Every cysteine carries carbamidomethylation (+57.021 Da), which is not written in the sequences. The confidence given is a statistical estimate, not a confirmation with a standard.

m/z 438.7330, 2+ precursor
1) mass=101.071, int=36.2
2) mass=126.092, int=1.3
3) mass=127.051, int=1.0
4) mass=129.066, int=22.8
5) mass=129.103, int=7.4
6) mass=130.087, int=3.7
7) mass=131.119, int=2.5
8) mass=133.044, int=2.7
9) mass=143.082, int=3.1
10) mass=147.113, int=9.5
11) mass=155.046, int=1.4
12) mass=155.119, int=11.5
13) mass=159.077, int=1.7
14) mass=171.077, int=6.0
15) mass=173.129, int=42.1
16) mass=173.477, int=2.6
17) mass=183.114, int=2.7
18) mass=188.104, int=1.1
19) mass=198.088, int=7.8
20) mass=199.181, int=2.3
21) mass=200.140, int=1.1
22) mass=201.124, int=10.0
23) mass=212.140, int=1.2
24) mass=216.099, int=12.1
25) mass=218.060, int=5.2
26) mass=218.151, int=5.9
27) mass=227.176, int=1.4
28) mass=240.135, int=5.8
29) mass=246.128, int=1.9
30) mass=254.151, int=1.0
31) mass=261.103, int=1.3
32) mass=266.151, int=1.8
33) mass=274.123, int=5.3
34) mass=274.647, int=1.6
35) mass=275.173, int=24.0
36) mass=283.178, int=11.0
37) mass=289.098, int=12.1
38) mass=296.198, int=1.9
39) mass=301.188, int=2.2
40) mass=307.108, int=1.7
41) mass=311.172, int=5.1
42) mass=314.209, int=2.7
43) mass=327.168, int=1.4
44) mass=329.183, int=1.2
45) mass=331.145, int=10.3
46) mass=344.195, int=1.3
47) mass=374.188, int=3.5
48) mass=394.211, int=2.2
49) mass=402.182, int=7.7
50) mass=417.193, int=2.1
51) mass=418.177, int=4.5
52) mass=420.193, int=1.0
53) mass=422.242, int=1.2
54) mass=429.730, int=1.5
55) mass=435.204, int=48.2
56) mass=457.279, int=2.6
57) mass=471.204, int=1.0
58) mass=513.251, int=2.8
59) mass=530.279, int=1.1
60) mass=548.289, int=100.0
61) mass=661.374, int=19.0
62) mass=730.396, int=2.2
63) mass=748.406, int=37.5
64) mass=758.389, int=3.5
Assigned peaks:
101.071 → a2
129.066 → b2
129.103 → y1-H2O
130.087 → y1-NH3
133.044 → imm C(cam)
147.113 → y1
159.077 → internal AS
188.104 → a3
198.088 → b3-H2O
199.181 → internal IL-CO
200.140 → y2-H2O
201.124 → y2-NH3
216.099 → b3
218.060 → internal CG
218.151 → y2
227.176 → internal IL
246.128 → internal LC-CO
274.123 → internal LC
274.647 → y5^2
275.173 → y3
289.098 → internal CGA
296.198 → internal SIL-H2O
301.188 → a4
311.172 → b4-H2O
314.209 → internal SIL
329.183 → b4
331.145 → internal LCG
402.182 → internal LCGA
417.193 → y4-H2O
418.177 → y4-NH3
429.730 → parent-H2O^2
435.204 → y4
548.289 → y5
661.374 → y6
730.396 → y7-H2O
748.406 → y7
Assignment: GASILCGAK
How sure: 0.99
Could also be: n/a
Modified residues: only the fixed ones; Formula: C36H65N11O12S; Calculated monoisotopic mass: 875.4535 Da; Precursor error: -2.3 ppm; Source protein: Sulfite reductase, dissimilatory-type subunit alpha (dsvA, P45574); Location: 324-332; Taxon: Nitratidesulfovibrio vulgaris; Observed mass: 875.451 Da

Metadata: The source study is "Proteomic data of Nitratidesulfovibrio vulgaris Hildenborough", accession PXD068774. Sample: Nitratidesulfovibrio vulgaris str. Hildenborough. The study examines how the sulfonamide antibiotic sulfamethoxazole (SMX) affects the physiology and proteome of the sulfate-reducing bacterium Nitratidesulfovibrio vulgaris Hildenborough, which transforms SMX anaerobically. Triplicate cultures grown on hydrogen plus acetate with sulfate, with or without 100 µM SMX, and SMX cultures grown with lactate and sulfate were harvested in stationary phase for label-free shotgun proteomics. Sample conditions: strain: Hildenborough DSM 644; material: whole cell pellet; treatment: no sulfamethoxazole; dose: 0 µM; medium: hydrogen, acetate, sulfate; time: day 31, late stationary phase; extract: tryptic digest of crude extract. Proteolytic enzyme: trypsin. Acquisition: HCD on Orbitrap Fusion.